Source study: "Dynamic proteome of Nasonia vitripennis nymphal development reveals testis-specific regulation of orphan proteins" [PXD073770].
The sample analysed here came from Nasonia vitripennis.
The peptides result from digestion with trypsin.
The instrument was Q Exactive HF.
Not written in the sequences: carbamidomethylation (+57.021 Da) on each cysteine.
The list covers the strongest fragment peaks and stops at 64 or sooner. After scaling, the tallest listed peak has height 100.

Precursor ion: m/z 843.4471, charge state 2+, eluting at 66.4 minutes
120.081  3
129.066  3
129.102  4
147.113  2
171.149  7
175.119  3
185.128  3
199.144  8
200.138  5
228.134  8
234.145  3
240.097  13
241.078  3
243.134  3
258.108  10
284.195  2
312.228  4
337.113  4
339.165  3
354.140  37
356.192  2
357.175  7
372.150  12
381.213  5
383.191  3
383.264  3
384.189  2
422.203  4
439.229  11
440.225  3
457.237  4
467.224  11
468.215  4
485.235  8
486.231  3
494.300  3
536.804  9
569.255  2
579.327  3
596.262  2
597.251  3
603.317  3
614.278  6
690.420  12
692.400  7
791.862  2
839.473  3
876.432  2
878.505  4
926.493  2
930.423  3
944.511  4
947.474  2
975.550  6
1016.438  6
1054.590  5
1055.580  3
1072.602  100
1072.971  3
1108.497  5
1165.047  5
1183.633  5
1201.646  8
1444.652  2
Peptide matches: {"EQNLEPPSTPVIFSK": 0.90}
PTMs: none
Error: +7.4 ppm
Bond coverage: 11 of 14
Neutral mass: 1684.880 Da
Stretches of unproven order: E1-Q2, S8-T9, P10-V11
Peak assignments: [(1072.602, "y(10)"), (354.140, "b(3)-18"), (240.097, "b(2)-18"), (372.150, "b(3)"), (690.420, "y(6)"), (467.224, "b(4)-18"), (258.108, "b(2)"), (536.804, "y(10)^2"), (485.235, "b(4)"), (228.134, "int NL"), (1201.646, "y(11)"), (357.175, "int NLE"), (975.550, "y(9)"), (614.278, "b(5)"), (200.138, "int NL-28"), (1054.590, "y(10)-18"), (1183.633, "y(11)-18"), (381.213, "y(3)"), (878.505, "y(8)"), (129.102, "y(1)-18"), (457.237, "a(4)"), (339.165, "int NLE-18"), (383.191, "int PPST"), (234.145, "y(2)"), (597.251, "b(5)-17"), (1055.580, "y(10)-17"), (120.081, "imm F"), (494.300, "y(4)"), (243.134, "int LE"), (596.262, "b(5)-18"), (147.113, "y(1)"), (356.192, "int QNL")]